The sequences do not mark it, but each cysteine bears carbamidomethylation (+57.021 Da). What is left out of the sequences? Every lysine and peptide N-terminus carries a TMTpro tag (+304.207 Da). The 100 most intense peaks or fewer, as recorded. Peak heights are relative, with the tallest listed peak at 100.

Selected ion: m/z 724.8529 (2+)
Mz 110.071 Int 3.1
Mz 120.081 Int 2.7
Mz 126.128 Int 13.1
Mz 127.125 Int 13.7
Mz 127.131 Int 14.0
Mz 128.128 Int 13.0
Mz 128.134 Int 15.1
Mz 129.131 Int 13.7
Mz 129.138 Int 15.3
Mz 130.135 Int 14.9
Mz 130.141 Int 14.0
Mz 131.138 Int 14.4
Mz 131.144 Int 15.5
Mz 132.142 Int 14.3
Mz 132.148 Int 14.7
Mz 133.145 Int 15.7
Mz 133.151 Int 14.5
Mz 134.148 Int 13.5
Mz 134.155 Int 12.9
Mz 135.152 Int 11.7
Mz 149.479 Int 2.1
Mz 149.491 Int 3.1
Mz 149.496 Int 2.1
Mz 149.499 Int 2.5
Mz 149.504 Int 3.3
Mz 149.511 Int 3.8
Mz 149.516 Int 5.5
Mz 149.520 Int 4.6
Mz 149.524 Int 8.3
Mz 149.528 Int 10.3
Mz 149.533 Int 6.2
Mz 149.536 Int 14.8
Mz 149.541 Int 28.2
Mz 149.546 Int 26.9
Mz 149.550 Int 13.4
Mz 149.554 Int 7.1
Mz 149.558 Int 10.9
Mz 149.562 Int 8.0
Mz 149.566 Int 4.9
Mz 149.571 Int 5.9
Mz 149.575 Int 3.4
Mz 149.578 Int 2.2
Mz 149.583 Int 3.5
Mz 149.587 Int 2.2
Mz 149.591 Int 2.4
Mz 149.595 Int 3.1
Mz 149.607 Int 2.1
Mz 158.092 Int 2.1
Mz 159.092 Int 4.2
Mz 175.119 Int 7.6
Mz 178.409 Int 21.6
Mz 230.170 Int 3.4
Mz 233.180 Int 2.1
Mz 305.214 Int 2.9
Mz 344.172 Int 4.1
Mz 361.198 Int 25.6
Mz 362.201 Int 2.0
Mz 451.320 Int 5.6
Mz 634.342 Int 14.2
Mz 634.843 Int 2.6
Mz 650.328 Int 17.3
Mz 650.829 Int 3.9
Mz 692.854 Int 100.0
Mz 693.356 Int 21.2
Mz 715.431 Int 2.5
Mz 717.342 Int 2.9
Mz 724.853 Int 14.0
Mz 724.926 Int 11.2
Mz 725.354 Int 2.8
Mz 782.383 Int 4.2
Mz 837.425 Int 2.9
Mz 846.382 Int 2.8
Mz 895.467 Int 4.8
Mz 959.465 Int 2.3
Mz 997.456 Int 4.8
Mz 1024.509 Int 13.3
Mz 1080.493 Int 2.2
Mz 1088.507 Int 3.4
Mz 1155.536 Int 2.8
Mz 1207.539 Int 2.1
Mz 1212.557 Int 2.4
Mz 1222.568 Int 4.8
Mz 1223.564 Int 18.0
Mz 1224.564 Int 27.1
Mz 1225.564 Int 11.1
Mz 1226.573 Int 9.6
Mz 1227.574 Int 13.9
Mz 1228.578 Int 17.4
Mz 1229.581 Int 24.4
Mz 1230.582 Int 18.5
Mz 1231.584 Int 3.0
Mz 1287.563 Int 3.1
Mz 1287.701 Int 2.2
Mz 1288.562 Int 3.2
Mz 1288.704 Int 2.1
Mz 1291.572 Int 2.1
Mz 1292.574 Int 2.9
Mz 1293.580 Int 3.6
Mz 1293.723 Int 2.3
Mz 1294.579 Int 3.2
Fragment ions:
* 175.12 = y1
* 361.20 = y2
* 837.43 = y6
* 997.46 = y7
* 846.38 = b4
* 959.47 = b5
* 1088.51 = b6
* 158.09 = y1-NH3
* 344.17 = y2-NH3
* 782.38 = b4-CH4SO
* 895.47 = b5-CH4SO
* 1024.51 = b6-CH4SO
* 692.85 = prec-CH4SO²⁺
* 724.85 = prec²⁺
* 120.08 = imm F
* 159.09 = imm W
* 305.21 = cleaved tag
* 126.13 = tag reporter
* 127.13 = tag reporter
* 127.13 = tag reporter
* 128.13 = tag reporter
* 128.13 = tag reporter
* 129.13 = tag reporter
* 129.14 = tag reporter
* 130.14 = tag reporter
* 130.14 = tag reporter
* 131.14 = tag reporter
* 131.14 = tag reporter
* 132.14 = tag reporter
* 132.15 = tag reporter
* 133.15 = tag reporter
* 133.15 = tag reporter
* 134.15 = tag reporter
* 134.16 = tag reporter
* 135.15 = tag reporter
* 362.20 = y2 isotope
* 693.36 = prec-CH4SO²⁺ isotope
* 725.35 = prec²⁺ isotope
ID: M(ox)CSFLEWR
Certainty: fairly confident
PTMs: oxidation on M1
Calculated mass: 1447.6913 Da
Error: -0.0 ppm
Explained intensity: 51%

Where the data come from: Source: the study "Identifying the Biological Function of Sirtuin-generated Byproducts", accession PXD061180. This sample is of Homo sapiens origin. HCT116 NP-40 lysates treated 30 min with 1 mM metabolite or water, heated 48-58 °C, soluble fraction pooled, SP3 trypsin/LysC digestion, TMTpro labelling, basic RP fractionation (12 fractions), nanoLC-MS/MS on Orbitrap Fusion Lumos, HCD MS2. Sample details: strain: HCT116; material: cell lysate; extract: soluble fraction after 48-58 °C heat gradient; multiplexed treatments: water control, O-acetyl-ADP-ribose, ADP-ribose, nicotinamide, NAD, AMP (1 mM each). Peptides were produced with trypsin as the protease. Acquisition details: instrument Orbitrap Fusion Lumos, fragmentation HCD.